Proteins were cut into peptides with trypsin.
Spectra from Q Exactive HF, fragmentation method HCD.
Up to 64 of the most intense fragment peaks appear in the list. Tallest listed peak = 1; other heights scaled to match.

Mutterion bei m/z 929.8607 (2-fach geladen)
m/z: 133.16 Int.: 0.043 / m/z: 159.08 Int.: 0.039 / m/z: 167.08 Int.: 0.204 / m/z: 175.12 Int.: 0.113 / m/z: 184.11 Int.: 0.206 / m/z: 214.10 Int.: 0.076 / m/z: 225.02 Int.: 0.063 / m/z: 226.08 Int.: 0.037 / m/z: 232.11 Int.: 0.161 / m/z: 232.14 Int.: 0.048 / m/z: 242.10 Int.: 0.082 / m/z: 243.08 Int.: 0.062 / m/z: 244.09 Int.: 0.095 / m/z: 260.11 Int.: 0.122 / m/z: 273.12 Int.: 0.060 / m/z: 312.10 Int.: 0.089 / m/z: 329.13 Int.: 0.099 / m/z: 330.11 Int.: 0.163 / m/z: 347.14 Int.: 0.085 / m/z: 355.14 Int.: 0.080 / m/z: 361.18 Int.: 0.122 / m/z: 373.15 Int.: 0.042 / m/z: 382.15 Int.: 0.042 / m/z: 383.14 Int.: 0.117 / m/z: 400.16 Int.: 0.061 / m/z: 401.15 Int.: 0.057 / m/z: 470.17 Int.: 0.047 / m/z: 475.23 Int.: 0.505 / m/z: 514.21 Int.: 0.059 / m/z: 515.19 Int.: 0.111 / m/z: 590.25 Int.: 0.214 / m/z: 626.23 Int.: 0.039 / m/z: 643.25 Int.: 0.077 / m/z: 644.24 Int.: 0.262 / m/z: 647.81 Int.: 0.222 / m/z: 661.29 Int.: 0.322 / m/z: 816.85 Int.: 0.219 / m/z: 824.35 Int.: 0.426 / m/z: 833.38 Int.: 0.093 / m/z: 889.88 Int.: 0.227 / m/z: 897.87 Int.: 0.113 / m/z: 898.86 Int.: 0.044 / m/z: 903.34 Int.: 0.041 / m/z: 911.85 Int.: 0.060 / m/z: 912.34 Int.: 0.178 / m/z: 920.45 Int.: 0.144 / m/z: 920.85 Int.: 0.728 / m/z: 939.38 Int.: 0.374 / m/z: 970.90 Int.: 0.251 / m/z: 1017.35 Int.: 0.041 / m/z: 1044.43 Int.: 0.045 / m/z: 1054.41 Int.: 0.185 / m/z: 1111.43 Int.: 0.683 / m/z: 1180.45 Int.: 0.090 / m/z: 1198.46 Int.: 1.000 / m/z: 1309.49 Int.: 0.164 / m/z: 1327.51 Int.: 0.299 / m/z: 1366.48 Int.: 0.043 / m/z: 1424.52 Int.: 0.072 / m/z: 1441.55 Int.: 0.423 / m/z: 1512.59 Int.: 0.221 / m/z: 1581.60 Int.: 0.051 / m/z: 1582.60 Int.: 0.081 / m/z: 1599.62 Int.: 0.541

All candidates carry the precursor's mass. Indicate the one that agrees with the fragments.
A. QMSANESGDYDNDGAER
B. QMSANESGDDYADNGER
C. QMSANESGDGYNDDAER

It's B: QMSANESGDDYADNGER. b and y ions matched in the spectrum: 12 for A, 16 for B and 11 for C.

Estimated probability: 99%
Matched peaks:
1198.46  y11
920.85  precursor-H2O++
1111.43  y10
1599.62  y15
475.23  y4
824.35  y7
1441.55  y13
939.38  y8
661.29  y6
1327.51  y12
644.24  b6-NH3
1512.59  y14
590.25  y5
1054.41  y9
1309.49  y12-H2O
330.11  b3-NH3
232.11  a2
260.11  b2
361.18  y3
175.12  y1
515.19  b5-NH3
329.13  b3-H2O
244.09  internal NE
1180.45  y11-H2O
347.14  b3
242.10  b2-H2O
1582.60  y15-H2O iso1
643.25  b6-H2O
1424.52  y13-NH3
243.08  b2-NH3
400.16  b4-H2O
273.12  internal SAN
514.21  b5-H2O
401.15  b4-NH3
1581.60  y15-H2O
1366.48  b13-H2O
1017.35  b10-H2O
159.08  internal SA
226.08  internal NE-H2O